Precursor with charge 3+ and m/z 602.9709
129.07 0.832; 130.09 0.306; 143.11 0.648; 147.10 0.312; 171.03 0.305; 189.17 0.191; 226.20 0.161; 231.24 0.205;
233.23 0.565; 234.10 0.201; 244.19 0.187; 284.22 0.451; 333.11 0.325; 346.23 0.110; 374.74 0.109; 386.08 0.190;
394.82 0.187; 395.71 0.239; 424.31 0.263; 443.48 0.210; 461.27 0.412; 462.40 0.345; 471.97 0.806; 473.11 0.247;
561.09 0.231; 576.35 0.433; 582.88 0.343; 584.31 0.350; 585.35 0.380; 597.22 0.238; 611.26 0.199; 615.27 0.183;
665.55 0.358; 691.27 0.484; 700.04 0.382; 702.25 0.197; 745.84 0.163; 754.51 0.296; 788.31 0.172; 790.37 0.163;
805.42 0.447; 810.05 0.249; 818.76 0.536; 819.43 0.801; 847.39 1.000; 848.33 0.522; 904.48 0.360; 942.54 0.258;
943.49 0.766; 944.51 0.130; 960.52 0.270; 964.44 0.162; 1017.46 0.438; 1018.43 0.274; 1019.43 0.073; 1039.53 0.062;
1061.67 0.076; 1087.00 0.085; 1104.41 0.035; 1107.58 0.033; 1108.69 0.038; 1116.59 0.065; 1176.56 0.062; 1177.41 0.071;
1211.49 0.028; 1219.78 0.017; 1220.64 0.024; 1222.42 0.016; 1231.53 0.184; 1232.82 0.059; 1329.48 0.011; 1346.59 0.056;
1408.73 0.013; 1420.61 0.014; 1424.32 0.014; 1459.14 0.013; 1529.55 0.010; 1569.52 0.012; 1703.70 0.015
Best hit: AVEERDFIGVDDKGTR
Confidence: secure, 99%
Other candidates: nothing close
Modified residues: none; Chemical formula: C76H123N23O28; Calculated mass: 1805.8908 Da; Precursor mass error: +0.0 ppm; Share of listed intensity explained: 39%; Bonds covered: 9 of 15; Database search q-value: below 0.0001; Source protein: Translation initiation factor eIF2B subunit gamma (eif2b3.L, A0A8J1MVN3); Order not fixed by the main ion series: A1-V2, E4-R5, F7-G9, G14-R16
Assignments: 333.11 = y3; 461.27 = y4; 231.24 = y4++; 576.35 = y5; 691.27 = y6; 346.23 = y6++; 790.37 = y7; 395.71 = y7++; 1107.58 = y10; 754.51 = y13++; 818.76 = y14++; 171.03 = b2; 585.35 = b5; 1017.46 = b9; 1116.59 = b10; 1231.53 = b11; 1346.59 = b12; 810.05 = y14-H2O++; 143.11 = a2; 424.31 = y8++ or b7++; 745.84 = y13-NH3++ or y13-H2O++; 847.39 = y8 or b7; 960.52 = y9 or b8; 597.22 = p-H2O+++; 1018.43 = b9 isotope

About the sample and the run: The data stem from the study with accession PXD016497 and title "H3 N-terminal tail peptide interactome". Sample: Xenopus laevis. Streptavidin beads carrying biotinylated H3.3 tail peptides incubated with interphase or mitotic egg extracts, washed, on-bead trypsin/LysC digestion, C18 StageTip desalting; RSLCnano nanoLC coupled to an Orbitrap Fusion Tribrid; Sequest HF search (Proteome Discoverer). The sample: material: egg extract; extract: biotinylated H3.3 N-terminal tail peptide pull-down, streptavidin beads. Enzyme: trypsin. Dissociation method: HCD. Fragment tolerance: 0.5 m/z.